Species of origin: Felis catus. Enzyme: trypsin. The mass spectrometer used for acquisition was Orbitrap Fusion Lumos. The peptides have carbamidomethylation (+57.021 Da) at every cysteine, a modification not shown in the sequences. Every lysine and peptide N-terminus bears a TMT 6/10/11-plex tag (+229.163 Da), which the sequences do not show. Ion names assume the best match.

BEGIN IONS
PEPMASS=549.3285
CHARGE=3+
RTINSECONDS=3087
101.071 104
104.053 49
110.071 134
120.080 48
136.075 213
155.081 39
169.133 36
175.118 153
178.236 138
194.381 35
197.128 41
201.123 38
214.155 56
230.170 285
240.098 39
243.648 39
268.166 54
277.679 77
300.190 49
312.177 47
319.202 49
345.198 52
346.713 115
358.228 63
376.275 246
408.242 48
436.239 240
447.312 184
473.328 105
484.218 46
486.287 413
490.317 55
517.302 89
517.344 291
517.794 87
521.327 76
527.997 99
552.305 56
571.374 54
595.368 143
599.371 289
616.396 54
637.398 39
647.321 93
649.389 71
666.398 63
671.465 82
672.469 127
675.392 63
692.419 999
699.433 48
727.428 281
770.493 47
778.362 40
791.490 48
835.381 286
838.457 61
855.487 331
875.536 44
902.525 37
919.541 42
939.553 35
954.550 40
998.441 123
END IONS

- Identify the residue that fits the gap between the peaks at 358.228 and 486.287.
  With a residue mass of 128.059, glutamine (Q) matches the gap of 128.059.

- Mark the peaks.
  y1 +R 175.118, y2 +H 312.177, y5 +GLL 595.368, y6 +P 692.419, y6++ 346.713, y7 +V 791.490, y8 +Q 919.541, b1 +Q 358.228, b2 +Q 486.287, b3 +L 599.371, b4 +Q 727.428, b5 +Q 855.487, b6 +V 954.550, y6-NH3 675.392, y8-NH3 902.525, b5-NH3 838.457, a3 571.374, a4 699.433, internal PG 155.081, internal VP-CO 169.133, internal VP 197.128, internal PGL 268.166, imm(Q) 101.071, imm(H) 110.071, tag ion 230.170

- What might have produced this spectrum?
  - QQLQQVPGLLHR	firm, 99%

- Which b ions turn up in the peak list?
  b1, b2, b3, b4, b5 and b6.